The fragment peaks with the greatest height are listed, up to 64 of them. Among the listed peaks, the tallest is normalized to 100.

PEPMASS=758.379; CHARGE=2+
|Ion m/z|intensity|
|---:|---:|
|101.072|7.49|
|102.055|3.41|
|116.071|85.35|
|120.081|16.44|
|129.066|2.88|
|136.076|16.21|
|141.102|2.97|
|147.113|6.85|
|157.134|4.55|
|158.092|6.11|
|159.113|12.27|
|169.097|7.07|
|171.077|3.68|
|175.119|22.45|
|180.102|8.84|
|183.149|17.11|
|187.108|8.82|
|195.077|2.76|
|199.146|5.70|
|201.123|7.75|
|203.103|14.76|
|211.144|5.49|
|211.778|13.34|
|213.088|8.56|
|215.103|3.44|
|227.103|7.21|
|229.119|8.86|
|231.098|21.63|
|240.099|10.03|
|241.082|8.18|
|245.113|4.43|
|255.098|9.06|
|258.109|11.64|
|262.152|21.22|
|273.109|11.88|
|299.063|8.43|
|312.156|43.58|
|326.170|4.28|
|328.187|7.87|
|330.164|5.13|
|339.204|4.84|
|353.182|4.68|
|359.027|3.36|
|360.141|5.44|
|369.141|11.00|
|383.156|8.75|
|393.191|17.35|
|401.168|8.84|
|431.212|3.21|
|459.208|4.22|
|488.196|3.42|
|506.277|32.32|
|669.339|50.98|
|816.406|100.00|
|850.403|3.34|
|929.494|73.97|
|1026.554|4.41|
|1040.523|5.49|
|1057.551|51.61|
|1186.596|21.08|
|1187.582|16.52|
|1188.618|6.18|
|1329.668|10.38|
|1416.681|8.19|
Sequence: VSE[Methyl]EQLFYLMSR
How sure: fairly confident, 90%
Mods: methylation on E3; Explained intensity: 71%; Cleavages seen: 11 of 11; From protein: Iron-sulfur cluster assembly protein SufB (sufB, O32162); Taxon: Bacillus subtilis
Fragment ions: Imm-Q (101.072), Imm-E (102.055), Imm-F (120.081), Imm-Y (136.076), y1-NH3 (158.092), a2 (159.113), b2-H2O (169.097), y1 (175.119), b2 (187.108), int. SE[Methyl]-CO (203.103), int. SE[Methyl]-H2O (213.088), int. SE[Methyl] (231.098), int. EQ-H2O (240.099), int. E[Methyl]E-CO (245.113), int. E[Methyl]E-H2O (255.098), int. EQ (258.109), y2 (262.152), int. E[Methyl]E (273.109), b3-H2O (312.156), b3 (330.164), int. SE[Methyl]E (360.141), int. E[Methyl]EQ-H2O (383.156), y3 (393.191), int. E[Methyl]EQ (401.168), a4 (431.212), b4 (459.208), int. SE[Methyl]EQ (488.196), y4 (506.277), y5 (669.339), y6 (816.406), y7 (929.494), y8-NH3 (1040.523), y8 (1057.551), y9 (1186.596), y10 (1329.668), y11 (1416.681)

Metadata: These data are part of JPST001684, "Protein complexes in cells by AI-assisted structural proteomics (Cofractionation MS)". Sample organism: Bacillus subtilis subsp. subtilis str. 168. Experimental condition: strain: 168. Protein digestion was performed with trypsin. Measured on Q Exactive.